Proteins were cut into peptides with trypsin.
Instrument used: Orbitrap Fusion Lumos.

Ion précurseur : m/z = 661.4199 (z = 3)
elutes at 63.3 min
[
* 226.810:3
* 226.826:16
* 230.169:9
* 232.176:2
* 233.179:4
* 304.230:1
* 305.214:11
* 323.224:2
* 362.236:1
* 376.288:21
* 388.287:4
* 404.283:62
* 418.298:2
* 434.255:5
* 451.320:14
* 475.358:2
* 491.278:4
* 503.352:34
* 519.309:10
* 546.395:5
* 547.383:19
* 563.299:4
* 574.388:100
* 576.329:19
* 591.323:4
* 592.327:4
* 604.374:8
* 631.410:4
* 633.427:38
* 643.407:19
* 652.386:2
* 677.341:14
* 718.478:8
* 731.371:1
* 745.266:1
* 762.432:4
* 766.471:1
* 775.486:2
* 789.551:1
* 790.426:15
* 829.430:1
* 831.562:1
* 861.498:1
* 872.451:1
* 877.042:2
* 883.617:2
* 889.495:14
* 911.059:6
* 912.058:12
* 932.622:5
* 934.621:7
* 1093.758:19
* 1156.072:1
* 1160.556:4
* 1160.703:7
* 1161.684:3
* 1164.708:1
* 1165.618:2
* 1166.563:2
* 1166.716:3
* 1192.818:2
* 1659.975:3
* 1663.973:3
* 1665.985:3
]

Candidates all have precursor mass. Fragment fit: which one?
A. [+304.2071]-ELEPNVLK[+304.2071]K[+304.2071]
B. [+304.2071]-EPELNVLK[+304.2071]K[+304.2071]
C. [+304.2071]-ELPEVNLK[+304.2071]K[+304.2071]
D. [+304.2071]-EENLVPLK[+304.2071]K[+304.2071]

Choose D, [+304.2071]-EENLVPLK[+304.2071]K[+304.2071]. Ion matches (b and y): 4 for A, 4 for B, 4 for C and 11 for D.

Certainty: confident, 99%
Labelled peaks:
cleaved tag: 305.214
b1: 434.255
y1: 451.320
y4++: 547.383
b2: 563.299
b3: 677.341
a4: 762.432
b8++: 766.471
b4: 790.426
a5: 861.498
y2: 883.617
b5: 889.495
y4: 1093.758
y5: 1192.818